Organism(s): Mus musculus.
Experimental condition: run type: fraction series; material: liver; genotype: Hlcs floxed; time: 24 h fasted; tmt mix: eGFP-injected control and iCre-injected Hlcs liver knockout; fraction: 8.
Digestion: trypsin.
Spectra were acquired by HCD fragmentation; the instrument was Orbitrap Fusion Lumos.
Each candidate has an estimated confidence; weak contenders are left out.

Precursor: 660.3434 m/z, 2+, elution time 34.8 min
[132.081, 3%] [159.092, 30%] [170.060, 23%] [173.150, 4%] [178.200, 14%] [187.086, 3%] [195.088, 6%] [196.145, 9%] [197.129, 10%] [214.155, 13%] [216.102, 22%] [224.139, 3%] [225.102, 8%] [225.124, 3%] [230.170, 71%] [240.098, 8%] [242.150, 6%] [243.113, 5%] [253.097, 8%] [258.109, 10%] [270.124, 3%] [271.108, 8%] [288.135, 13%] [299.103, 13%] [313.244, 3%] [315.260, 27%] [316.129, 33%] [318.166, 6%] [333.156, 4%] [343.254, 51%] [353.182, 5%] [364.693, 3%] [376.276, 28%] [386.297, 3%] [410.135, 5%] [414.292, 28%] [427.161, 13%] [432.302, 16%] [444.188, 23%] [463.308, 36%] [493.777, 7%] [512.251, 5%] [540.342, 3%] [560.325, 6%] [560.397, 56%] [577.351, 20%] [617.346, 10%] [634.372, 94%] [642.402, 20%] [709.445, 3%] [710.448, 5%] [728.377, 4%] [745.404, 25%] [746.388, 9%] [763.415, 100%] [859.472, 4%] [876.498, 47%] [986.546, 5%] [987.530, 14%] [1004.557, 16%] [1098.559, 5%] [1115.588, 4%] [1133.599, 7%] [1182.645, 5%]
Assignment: WEQIEGNSK[TMT6plex]
Conf.: 0.99
Mods: a TMT 6/10/11-plex tag on K9
Monoisotopic mass: 1318.6720 Da
Precursor mass error: +0.2 ppm
Bond coverage: 8 of 8
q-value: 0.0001
Protein: Polypeptide N-acetylgalactosaminyltransferase 2 (Galnt2, Q6PB93)
Species: Mus musculus
Residues the ladder does not order: none
Ions assigned:
- imm(W), 159.092
- internal QI-CO, 214.155
- intact tag, 230.170
- internal EQ-H2O, 240.098
- internal QI, 242.150
- internal EQ, 258.109
- a2, 288.135
- b2, 316.129
- y1, 376.276
- b3-NH3, 427.161
- b3, 444.188
- y2, 463.308
- y7-H2O²⁺, 493.777
- y3-NH3, 560.325
- y3, 577.351
- y4-NH3, 617.346
- y4, 634.372
- y5-H2O, 745.404
- y5-NH3, 746.388
- y5, 763.415
- y6-NH3, 859.472
- y6, 876.498
- y7-H2O, 986.546
- y7-NH3, 987.530
- y7, 1004.557
- y8-H2O, 1115.588
- y8, 1133.599